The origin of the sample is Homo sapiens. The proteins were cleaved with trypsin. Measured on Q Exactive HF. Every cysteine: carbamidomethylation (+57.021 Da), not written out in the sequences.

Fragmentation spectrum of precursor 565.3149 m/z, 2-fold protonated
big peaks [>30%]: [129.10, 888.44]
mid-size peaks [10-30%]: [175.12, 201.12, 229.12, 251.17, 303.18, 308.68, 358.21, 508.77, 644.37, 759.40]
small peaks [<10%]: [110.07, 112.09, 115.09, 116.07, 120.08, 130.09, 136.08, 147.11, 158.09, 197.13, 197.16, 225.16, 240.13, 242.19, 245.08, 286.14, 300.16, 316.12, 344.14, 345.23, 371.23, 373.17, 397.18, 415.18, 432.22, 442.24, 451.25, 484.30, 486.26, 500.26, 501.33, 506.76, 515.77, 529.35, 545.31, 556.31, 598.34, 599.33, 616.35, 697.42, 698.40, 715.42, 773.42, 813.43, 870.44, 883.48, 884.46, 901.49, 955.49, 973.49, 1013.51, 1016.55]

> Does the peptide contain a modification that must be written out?
None.

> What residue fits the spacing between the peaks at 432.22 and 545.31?
The residue matching the gap of 113.09 is leucine or isoleucine (L/I), residue mass 113.08.

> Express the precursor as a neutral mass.
Taking the proton mass 1.00728 off the m/z and then multiplying by 2 gives 1128.615 Da.

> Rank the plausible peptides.
- LKEDVLEQR (confident)

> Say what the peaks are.
888.44 (y7), 175.12 (y1), 759.40 (y6), 644.37 (y5), 303.18 (y2), 508.77 (y8 2+), 545.31 (y4), 870.44 (y7-H2O), 242.19 (b2), 158.09 (y1-NH3), 432.22 (y3), 1016.55 (y8), 112.09 (R-NH3 immonium), 500.26 (y8-NH3 2+), 371.23 (b3), 556.31 (p-H2O 2+), 344.14 (internal-EDV), 225.16 (b2-NH3), 373.17 (internal-KED), 486.26 (b4)

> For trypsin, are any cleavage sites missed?
Yes; the enzyme missed 1, after K2.